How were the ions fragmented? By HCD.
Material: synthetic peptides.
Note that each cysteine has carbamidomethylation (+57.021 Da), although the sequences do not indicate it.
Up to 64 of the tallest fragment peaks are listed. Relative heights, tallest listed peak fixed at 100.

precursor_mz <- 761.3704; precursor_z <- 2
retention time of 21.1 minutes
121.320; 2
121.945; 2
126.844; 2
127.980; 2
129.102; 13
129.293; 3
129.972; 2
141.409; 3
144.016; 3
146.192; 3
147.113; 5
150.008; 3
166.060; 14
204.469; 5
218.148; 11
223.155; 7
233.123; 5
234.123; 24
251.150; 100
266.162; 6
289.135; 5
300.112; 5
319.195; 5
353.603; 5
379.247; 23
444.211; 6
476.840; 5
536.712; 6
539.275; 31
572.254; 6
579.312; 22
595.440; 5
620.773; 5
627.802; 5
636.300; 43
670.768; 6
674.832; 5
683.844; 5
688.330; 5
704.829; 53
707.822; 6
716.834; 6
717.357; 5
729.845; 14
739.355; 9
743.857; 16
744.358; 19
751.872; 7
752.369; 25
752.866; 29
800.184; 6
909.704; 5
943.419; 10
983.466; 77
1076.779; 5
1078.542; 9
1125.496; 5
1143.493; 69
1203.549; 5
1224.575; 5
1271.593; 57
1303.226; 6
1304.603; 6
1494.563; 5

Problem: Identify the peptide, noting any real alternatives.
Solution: LHKCPFCPYTAK (prob. 99%)

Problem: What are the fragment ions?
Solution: {"129.102": "y1-H2O+", "147.113": "y1+", "218.148": "y2+", "223.155": "a2+", "251.150": "b2+", "266.162": "int HK", "289.135": "int KC", "319.195": "y3+", "379.247": "b3+", "539.275": "b4+", "572.254": "y9++", "579.312": "y5+", "636.300": "y10++", "688.330": "b11++", "704.829": "y11++", "739.355": "y6+", "752.369": "parent-H2O++", "752.866": "parent-NH3++", "943.419": "b7+", "983.466": "y8+", "1125.496": "y9-H2O+", "1143.493": "y9+", "1203.549": "b9+", "1271.593": "y10+", "1304.603": "b10+"}

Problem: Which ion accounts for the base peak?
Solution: m/z 251.150, ion b2+, the first 2 residues (LH), charge 1+.

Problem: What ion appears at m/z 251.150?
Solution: m/z 251.150 is labelled b2+, which refers to the first 2 residues (LH), charge 1+.

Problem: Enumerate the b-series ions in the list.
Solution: b2, b3, b4, b7, b9, b10 and b11.

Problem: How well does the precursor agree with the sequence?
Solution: The m/z calculates to 761.3707, so the error is -0.4 ppm.